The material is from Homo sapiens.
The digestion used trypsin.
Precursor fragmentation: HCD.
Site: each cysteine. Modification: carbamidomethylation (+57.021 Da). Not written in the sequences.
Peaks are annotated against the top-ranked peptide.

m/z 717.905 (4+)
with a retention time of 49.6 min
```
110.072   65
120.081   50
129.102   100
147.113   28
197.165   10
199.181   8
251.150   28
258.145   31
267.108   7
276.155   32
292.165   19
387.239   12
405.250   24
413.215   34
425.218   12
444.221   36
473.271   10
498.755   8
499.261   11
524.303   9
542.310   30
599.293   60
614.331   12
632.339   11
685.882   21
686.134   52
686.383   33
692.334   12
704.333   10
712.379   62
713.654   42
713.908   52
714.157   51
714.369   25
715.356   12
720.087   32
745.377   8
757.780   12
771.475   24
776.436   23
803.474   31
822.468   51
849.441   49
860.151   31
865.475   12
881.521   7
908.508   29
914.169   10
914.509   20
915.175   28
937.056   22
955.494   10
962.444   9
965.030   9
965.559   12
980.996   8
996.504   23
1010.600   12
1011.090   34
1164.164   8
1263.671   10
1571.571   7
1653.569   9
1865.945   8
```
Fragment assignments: [(147.113, "y1 +K"), (276.155, "y2 +E"), (413.215, "y3 +H"), (599.293, "y4 +W"), (712.379, "y5 +L"), (849.441, "y6 +H"), (425.218, "y6++"), (996.504, "y7 +F"), (498.755, "y7++"), (1263.671, "y10 +PGL"), (632.339, "y10++"), (965.030, "y16++"), (1164.164, "y20++"), (776.436, "y20+++"), (914.169, "y23+++ +YLH"), (685.882, "y23++++"), (292.165, "b2 +KY"), (405.250, "b3 +L"), (542.310, "b4 +H"), (714.369, "b6 +GD"), (803.474, "b14++"), (937.056, "b17++ +PGL"), (1010.600, "b18++ +F"), (129.102, "y1-H2O"), (258.145, "y2-H2O"), (387.239, "b3-H2O"), (524.303, "b4-H2O"), (713.654, "parent-NH3++++"), (251.150, "int(LH)"), (267.108, "int(HE)"), (110.072, "Imm-H"), (120.081, "Imm-F"), (686.134, "y23++++ isotope"), (686.383, "y23++++ 2nd isotope"), (713.908, "parent-NH3++++ isotope"), (714.157, "parent-NH3++++ 2nd isotope"), (914.509, "y23+++ isotope")]
Top hit: KYLHGDLIVIRTPVPGLFHLWHEK - very strong, 99%
PTMs: none; Elemental formula: C138H210N36O31; Theoretical neutral mass: 2867.5963 Da; Intensity explained: 71%; Bond coverage: 14 of 23; Measured neutral mass: 2867.591 Da; Residues the ladder does not order: G5-D6, V9-V14, P15-L17